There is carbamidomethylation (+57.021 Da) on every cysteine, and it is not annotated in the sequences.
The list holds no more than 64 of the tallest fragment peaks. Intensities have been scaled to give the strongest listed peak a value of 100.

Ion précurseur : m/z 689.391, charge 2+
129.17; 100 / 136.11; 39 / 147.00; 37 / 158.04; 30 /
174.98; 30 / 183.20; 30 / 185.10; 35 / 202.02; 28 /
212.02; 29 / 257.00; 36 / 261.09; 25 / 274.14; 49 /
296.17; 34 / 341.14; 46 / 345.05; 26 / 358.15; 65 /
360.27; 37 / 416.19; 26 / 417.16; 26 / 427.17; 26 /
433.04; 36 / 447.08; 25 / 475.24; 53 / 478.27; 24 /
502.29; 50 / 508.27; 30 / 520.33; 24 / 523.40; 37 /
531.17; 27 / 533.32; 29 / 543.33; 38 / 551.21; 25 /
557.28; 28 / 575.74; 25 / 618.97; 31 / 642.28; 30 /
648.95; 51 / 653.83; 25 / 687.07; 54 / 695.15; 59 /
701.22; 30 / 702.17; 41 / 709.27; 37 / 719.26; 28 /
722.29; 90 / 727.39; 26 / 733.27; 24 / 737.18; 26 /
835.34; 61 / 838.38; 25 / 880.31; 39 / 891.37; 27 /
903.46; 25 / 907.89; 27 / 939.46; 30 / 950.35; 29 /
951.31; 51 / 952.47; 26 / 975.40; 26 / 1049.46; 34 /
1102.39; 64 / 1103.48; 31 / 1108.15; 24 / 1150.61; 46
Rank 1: KVTTIIGYGSPNK, 99%
PTMs: none
Formula: C62H104N16O19
Monoisotopic mass: 1376.7664 Da
Matched intensity: 25%
Backbone bonds with an ion: 9 of 12
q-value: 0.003
Peptide ends: one end was not made by the enzyme
Residues the ladder does not order: K1-V2, G7-Y8, G9-S10
Fragment assignments: 147.00: y1 | 261.09: y2 | 358.15: y3 | 502.29: y5 | 722.29: y7 | 835.34: y8 | 475.24: y9^2 | 1049.46: y10 | 1150.61: y11 | 575.74: y11^2 | 543.33: b5 | 427.17: y4-H2O | 136.11: Imm-Y

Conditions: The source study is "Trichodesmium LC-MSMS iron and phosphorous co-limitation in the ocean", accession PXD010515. The sample was sourced from Trichodesmium erythraeum IMS101. Conditions of this sample: strain: IMS101. Protein digestion was performed with trypsin. MS/MS acquired on Orbitrap Fusion. Expect fragment mass errors of up to 0.5 m/z.